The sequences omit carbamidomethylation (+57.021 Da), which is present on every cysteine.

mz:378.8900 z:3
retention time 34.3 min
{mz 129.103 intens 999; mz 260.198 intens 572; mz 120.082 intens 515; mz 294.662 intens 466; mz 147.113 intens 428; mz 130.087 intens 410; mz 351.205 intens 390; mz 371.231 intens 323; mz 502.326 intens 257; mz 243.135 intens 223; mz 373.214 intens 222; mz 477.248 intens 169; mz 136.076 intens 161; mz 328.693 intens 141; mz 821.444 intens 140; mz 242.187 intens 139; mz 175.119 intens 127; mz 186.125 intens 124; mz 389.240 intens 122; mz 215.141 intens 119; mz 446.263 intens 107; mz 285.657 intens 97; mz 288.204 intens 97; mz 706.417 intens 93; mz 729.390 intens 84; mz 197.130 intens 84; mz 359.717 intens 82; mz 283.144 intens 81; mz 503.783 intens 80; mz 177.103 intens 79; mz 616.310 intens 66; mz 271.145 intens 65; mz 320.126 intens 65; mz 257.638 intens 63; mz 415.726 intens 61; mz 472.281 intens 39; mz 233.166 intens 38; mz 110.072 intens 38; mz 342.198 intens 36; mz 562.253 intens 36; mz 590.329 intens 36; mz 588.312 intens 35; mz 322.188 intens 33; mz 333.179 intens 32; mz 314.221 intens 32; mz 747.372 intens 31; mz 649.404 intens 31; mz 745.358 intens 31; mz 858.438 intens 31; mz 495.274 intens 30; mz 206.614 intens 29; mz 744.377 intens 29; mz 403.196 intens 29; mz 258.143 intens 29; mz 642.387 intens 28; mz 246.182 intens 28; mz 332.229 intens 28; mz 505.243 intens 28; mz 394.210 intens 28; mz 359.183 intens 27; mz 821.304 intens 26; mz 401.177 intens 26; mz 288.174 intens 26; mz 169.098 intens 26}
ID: KGKDGFLELK
Match confidence: 99%
Competing matches: n/a
Modifications: none; Chemical formula: C52H87N13O15; Calculated monoisotopic mass: 1133.6445 Da; Mass error: +3.3 ppm; Share of listed intensity explained: 63%; Bond coverage: 8 of 9; Taxon: Homo sapiens; Residues the ladder does not order: G5-F6
What each peak is:
immonium F	120.08
y(1)-H2O	129.10
y(1)-NH3	130.09
y(1)	147.11
b(2)-NH3	169.10
b(2)	186.13
b(4)-NH3++	206.61
LE-CO internal	215.14
y(2)-H2O	242.19
LE internal	243.14
y(2)	260.20
b(3)	314.22
DGF internal	320.13
y(3)-H2O	371.23
parent-NH3+++	373.21
y(3)	389.24
y(9)-NH3++	495.27
y(4)	502.33
y(9)++	503.78
b(6)-NH3	616.31
y(6)	706.42
b(7)-NH3	729.39
y(7)	821.44
b(8)-NH3	858.44

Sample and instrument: The sample was sourced from Homo sapiens. The digest was prepared with trypsin. The data were collected using HCD fragmentation.